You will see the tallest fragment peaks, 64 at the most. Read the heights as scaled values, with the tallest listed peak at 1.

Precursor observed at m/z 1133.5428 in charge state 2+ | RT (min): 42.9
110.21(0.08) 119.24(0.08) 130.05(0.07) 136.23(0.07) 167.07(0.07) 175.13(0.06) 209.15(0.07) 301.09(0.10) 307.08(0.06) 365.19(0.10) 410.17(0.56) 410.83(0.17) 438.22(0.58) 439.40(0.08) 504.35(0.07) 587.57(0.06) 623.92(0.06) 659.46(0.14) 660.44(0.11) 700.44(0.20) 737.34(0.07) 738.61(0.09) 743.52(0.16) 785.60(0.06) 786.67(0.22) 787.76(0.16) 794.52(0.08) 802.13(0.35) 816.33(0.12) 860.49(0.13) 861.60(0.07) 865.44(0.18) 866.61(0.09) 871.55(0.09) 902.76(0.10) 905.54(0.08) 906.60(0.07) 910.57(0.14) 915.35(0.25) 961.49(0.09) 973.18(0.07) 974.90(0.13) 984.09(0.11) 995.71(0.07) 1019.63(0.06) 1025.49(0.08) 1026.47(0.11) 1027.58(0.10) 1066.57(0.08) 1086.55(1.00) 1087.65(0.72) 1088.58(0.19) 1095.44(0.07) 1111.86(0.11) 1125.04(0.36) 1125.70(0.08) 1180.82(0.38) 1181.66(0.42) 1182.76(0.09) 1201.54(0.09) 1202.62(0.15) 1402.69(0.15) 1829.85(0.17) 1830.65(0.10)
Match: TQAHPTTGATVDPEC[Carbamidomethyl]PVSLER 99%
PTMs: carbamidomethylation on C15
Calculated monoisotopic mass: 2265.0696 Da
Mass error: +0.7 ppm
Matched intensity: 40%
Backbone bonds with an ion: 11 of 20
Neutral mass: 2265.071 Da
Ion assignments:
| m/z | ion |
|---|---|
| 175.13 | y1 |
| 504.35 | y4 |
| 700.44 | y6 |
| 860.49 | y7 |
| 1086.55 | y9 |
| 1201.54 | y10 |
| 301.09 | b3 |
| 438.22 | b4 |
| 737.34 | b7 |
| 794.52 | b8 |
| 865.44 | b9 |
| 410.17 | a4 |
| 110.21 | immonium H |
| 439.40 | b4 M+1 |
| 861.60 | y7 M+1 |
| 1087.65 | y9 M+1 |

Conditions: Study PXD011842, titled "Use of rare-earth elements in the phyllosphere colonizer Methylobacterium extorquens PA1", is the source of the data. Sample origin: Methylorubrum extorquens PA1. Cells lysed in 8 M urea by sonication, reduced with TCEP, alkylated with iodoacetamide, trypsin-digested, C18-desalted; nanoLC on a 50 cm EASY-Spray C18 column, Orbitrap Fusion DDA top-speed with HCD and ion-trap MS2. Experimental condition: strain: PA1; material: bacterial cells. The digest was prepared with trypsin. For these measurements the instrument was Orbitrap Fusion and fragmentation was done by HCD. Expect fragment mass errors of up to 0.5 m/z.